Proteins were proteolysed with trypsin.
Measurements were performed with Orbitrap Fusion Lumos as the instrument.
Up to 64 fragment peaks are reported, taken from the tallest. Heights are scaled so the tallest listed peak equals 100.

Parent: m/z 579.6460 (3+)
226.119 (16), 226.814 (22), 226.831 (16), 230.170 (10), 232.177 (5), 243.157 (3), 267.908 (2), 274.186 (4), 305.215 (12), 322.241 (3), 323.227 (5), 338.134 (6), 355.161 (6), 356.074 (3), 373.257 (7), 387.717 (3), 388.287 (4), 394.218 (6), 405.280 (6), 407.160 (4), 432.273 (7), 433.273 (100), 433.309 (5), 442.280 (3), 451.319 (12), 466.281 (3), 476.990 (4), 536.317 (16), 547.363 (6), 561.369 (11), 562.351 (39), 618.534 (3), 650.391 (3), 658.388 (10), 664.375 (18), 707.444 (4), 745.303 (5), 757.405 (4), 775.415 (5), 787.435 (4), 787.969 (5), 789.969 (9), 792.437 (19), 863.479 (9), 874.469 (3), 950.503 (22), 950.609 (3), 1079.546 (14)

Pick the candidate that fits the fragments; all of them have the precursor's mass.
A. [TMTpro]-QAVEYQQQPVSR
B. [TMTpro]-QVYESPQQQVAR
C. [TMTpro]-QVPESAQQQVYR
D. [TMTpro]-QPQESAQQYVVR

D, namely [TMTpro]-QPQESAQQYVVR. Counting the matched b and y ions gives 1 for A, 1 for B, 1 for C and 12 for D.

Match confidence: almost certain
Fragment matches:
mz,ion
274.186,y2
373.257,y3
536.317,y4
664.375,y5
792.437,y6
863.479,y7
950.503,y8
1079.546,y9
433.273,b1
658.388,b3
787.435,b4
874.469,b5
775.415,y6-NH3
405.280,a1
226.119,int PQ
355.161,int PQE
305.215,whole tag